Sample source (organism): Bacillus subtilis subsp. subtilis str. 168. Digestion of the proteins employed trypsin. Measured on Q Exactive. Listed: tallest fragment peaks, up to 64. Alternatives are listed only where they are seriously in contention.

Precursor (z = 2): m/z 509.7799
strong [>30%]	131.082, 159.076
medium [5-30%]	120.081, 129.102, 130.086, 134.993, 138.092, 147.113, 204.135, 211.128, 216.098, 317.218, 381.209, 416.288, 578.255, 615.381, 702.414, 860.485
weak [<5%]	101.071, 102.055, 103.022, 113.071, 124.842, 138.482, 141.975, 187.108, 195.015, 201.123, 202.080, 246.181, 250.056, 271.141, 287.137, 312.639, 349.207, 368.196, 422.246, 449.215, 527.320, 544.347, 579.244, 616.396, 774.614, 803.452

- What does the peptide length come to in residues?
  11 residues long.

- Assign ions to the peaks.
  y1	147.113
y2	204.135
y3	317.218
y4	416.288
y5	544.347
y6	615.381
y7	702.414
y8	803.452
y9	860.485
b2	159.076
b3	216.098
y1-H2O	129.102
y1-NH3	130.086
y2-NH3	187.108
y5-NH3	527.320
a2	131.082
SAQ internal	287.137
imm(Q)	101.071

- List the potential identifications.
  SAGTSAQVLGK, high, 99%